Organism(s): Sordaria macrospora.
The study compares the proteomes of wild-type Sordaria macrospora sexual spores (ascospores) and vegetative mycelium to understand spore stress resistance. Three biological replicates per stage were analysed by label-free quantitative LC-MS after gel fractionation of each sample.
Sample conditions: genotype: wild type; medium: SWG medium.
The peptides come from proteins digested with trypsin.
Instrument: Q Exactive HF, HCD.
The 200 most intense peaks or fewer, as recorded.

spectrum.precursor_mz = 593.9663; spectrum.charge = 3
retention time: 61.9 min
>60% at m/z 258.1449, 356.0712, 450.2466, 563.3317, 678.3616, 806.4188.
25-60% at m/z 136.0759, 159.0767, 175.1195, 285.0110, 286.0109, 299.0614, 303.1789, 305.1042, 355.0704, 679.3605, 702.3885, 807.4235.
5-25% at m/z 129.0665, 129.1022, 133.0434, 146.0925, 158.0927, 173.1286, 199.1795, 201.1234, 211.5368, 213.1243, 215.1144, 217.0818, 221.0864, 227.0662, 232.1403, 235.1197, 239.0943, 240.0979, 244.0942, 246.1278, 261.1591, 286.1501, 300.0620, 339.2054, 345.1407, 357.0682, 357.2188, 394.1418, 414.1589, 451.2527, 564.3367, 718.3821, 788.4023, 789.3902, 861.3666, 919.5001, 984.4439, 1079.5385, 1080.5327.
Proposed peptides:
#1 TGVVSEQC(cam)IQDLFAGR: 99%
Mods: carbamidomethylation on C8
Molecular formula: C75H122N22O26S
Monoisotopic mass: 1778.8621 Da
Mass error: +8.4 ppm
Residues whose order the peaks leave open: T1-G2, S5-Q7
Fragment matches:
m/z 129.0665: AG internal
m/z 133.0434: imm. C(cam)
m/z 158.0927: y1-NH3
m/z 159.0767: b2
m/z 175.1195: y1
m/z 215.1144: y2-NH3
m/z 217.0818: SE internal
m/z 232.1403: y2
m/z 244.0942: QD internal
m/z 258.1449: b3
m/z 261.1591: LF internal
m/z 286.1501: y3-NH3
m/z 303.1789: y3
m/z 339.2054: b4-H2O
m/z 345.1407: SEQ internal
m/z 357.2188: b4
m/z 450.2466: y4
m/z 451.2527: y4 iso1
m/z 563.3317: y5
m/z 564.3367: y5 iso1
m/z 678.3616: y6
m/z 679.3605: y6 iso1
m/z 788.4023: y7-H2O
m/z 789.3902: y7-NH3
m/z 806.4188: y7
m/z 807.4235: y7 iso1
m/z 861.3666: b8
m/z 919.5001: y8
m/z 1079.5385: y9
m/z 1080.5327: y9 iso1